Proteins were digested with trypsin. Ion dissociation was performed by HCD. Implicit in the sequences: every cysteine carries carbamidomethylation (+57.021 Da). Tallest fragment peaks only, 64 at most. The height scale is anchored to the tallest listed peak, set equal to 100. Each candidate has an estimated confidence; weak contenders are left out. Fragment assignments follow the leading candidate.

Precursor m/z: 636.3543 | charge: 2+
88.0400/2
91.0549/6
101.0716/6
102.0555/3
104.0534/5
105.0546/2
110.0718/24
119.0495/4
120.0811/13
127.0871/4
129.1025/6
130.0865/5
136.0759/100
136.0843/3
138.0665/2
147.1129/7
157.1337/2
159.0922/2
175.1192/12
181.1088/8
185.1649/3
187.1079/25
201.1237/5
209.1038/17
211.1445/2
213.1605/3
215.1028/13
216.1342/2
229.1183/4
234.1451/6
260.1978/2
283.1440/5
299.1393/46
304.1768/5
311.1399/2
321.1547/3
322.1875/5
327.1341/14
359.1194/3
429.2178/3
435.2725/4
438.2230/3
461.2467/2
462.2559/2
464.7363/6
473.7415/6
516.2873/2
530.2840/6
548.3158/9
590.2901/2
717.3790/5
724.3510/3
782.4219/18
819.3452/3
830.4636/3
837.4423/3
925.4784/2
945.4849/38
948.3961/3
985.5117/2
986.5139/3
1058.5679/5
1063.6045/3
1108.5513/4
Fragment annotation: 88.0400 [Imm-D], 110.0718 [Imm-H], 120.0811 [Imm-F], 129.1025 [y1-H2O], 130.0865 [y1-NH3], 147.1129 [y1], 181.1088 [a2], 209.1038 [b2], 216.1342 [y2-H2O], 234.1451 [y2], 304.1768 [b3-H2O], 322.1875 [b3], 435.2725 [b4], 462.2559 [y4], 724.3510 [y6], 837.4423 [y7], 925.4784 [b8], 1063.6045 [y9]
Call: HALIIFDDLSK
Est. probability: 99%
Runners-up: nothing close
Formula: C59H94N14O17; Calculated mass: 1270.6921 Da; Mass error: +1.5 ppm; Explained intensity: 22%; Observed mass: 1270.694 Da
Looks chimeric with: YYYFSPLYR (2+, m/z 636.31): 175.1192 [y1], 327.1341 [b2], 548.3158 [y4], 782.4219 [y6], 945.4849 [y7], 1108.5513 [y8]